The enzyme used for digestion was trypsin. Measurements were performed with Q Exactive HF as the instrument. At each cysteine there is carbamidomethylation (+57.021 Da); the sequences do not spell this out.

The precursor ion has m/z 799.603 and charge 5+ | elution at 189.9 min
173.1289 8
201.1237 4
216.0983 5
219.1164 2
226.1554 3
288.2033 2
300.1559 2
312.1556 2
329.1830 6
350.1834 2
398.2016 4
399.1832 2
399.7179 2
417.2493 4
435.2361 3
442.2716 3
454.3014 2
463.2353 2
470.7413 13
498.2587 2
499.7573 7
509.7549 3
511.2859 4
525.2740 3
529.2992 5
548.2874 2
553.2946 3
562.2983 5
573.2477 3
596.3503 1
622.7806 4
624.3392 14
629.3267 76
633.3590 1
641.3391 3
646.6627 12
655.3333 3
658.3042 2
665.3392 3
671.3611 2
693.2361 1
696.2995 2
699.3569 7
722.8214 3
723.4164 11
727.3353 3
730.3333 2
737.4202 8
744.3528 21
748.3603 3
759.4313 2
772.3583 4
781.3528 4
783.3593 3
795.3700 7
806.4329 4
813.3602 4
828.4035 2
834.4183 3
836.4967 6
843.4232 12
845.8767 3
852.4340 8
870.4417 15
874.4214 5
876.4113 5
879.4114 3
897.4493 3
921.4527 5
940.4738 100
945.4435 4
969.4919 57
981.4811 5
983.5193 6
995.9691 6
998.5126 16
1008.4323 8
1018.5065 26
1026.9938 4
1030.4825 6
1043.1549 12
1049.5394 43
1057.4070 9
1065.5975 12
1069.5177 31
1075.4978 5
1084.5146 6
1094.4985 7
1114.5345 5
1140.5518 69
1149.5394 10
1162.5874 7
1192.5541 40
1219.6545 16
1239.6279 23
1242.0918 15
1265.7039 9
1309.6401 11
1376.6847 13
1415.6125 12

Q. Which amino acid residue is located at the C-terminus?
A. Arginine (R)

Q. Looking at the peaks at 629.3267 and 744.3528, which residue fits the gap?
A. Peak-to-peak difference 115.0261; matches aspartate (D), residue mass 115.0269.

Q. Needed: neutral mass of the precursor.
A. 3992.979 Da, calculated as (m/z − 1.00728) × 5.

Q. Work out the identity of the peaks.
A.
- 288.2033: y2+ +LR
- 417.2493: y3+ +E
- 629.3267: y5+ +PD
- 744.3528: y6+ +D
- 843.4232: y7+ +V
- 940.4738: y8+ +P
- 470.7413: y8++
- 1069.5177: y9+ +E
- 1140.5518: y10+ +A
- 1239.6279: y11+ +V
- 1376.6847: y12+ +H
- 852.4340: y15++ +VEV
- 969.4919: y17++ +PH
- 646.6627: y17+++
- 1026.9938: y18++ +D
- 1084.5146: y19++ +D
- 1192.5541: y21++ +SE
- 795.3700: y21+++
- 1242.0918: y22++ +V
- 828.4035: y22+++
- 1043.1549: y28+++
- 201.1237: b2+ +SL
- 529.2992: b5+ +SQI
- 1265.7039: b12+
- 633.3590: b12++
- 398.2016: b4-H2O+
- 399.1832: b4-NH3+
- 511.2859: b5-H2O+
- 173.1289: a2+
- 216.0983: int SQ
- 226.1554: int PK
- 300.1559: int EAV
- 312.1556: int PVD
- 329.1830: int LSQ
- 498.2587: int PTEAV
- 553.2946: int PKPTE
- 562.2983: int PHVEV
- 624.3392: int PKPTEA
- 699.3569: int PHVEVH

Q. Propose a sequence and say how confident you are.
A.
* SLSQILPKPTEAVM[Oxidation]VSEDDPHVEVHVAEPVDPDELR, secure, 98%

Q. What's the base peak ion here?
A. m/z: 940.4738 | Ion: y8+ | Description: the last 8 residues (PVDPDELR), charge 1+

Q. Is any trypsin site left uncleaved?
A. Zero.

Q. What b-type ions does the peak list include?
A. b2, b5 and b12.

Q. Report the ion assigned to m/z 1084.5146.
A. m/z 1084.5146 is labelled y19++, which refers to the last 19 residues (DDPHVEVHVAEPVDPDELR), charge 2+.